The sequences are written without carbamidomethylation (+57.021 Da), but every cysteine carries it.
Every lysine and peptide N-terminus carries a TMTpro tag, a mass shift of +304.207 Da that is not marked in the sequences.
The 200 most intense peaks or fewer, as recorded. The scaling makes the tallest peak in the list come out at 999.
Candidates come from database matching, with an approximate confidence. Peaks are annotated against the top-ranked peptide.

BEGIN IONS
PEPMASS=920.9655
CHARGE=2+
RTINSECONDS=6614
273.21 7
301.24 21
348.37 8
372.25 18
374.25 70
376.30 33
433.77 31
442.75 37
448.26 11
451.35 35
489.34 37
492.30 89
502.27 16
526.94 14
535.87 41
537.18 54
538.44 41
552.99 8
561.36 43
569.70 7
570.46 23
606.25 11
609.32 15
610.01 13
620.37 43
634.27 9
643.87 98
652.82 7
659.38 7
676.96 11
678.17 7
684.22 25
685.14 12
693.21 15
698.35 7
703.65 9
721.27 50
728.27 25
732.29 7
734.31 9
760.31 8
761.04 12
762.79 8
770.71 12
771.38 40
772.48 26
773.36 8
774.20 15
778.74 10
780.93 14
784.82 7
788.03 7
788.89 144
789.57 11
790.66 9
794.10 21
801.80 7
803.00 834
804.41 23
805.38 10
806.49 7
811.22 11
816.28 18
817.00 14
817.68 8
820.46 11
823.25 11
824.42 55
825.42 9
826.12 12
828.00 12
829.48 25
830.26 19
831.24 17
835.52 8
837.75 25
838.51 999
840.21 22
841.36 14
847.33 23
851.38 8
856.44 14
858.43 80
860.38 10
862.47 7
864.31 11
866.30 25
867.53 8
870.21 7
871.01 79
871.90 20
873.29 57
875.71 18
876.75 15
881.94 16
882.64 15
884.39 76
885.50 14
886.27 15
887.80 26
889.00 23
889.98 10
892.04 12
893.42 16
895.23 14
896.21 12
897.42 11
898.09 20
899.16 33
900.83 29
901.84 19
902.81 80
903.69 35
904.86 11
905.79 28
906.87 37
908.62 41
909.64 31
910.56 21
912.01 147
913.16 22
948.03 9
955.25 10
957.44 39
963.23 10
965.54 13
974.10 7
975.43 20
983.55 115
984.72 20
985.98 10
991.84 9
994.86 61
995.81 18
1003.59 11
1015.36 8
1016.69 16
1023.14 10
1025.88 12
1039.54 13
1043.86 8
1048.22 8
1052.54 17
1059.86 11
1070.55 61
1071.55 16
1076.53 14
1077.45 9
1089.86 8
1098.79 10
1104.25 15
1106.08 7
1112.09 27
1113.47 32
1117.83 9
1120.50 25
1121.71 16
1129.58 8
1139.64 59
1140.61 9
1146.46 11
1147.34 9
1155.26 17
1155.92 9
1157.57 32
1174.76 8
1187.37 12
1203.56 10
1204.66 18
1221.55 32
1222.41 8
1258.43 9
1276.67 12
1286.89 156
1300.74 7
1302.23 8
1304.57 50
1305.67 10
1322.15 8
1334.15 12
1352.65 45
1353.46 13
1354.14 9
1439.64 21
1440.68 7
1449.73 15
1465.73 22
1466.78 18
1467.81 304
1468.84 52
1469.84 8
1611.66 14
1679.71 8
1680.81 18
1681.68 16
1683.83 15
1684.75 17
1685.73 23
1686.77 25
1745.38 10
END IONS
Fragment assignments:
- y3 +HAF, 374.25
- y4 +Y, 537.18
- y5 +F, 684.22
- y6 +S, 771.38
- y7 +S, 858.43
- y8 +V, 957.44
- y9 +Y, 1120.50
- y10 +T, 1221.55
- y11 +M, 1352.65
- y12 +I, 1465.73
- b1 +A, 376.30
- b2 +I, 489.34
- b3 +M, 620.37
- b4 +T, 721.27
- b5 +Y, 884.39
- b6 +V, 983.55
- b7 +S, 1070.55
- b8 +S, 1157.57
- b9 +F, 1304.57
- b10 +Y, 1467.81
- b11²⁺ +H, 803.00
- b12²⁺ +A, 838.51
- y7-H2O, 840.21
- b8-H2O, 1139.64
- b9-H2O, 1286.89
- precursor-H2O²⁺, 912.01
- y5 isotope, 685.14
- y6 isotope, 772.48
- y7-H2O isotope, 841.36
- b5 isotope, 885.50
- b6 isotope, 984.72
- b7 isotope, 1071.55
- b8-H2O isotope, 1140.61
- y10 isotope, 1222.41
- b9 isotope, 1305.67
- y11 isotope, 1353.46
- y12 isotope, 1466.78
- b10 isotope, 1468.84
Suggested sequence: AIMTYVSSFYHAF (confidence 99%)
Chemical formula: C82[13C]7H126N16[15N]2O22S
Calculated mass: 1839.9190 Da
Precursor error: -1.4 ppm
Precursor neutral mass: 1839.916 Da
Peptide ends: one end was not made by the enzyme
Order taken from the database: none

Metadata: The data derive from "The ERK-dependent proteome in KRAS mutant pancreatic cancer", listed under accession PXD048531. The sample was sourced from Homo sapiens. The sample: material: cultured cells; health: pancreatic ductal adenocarcinoma (KRAS mutant); extract: total peptides (global proteome); multiplexed conditions: SCH772984 1 uM vs vehicle (DMSO), 1 h and 24 h; fraction: 15. The protease here was trypsin. These are CID spectra acquired on Orbitrap Fusion Lumos. Fragment masses are of low resolution, good to about 0.5 m/z.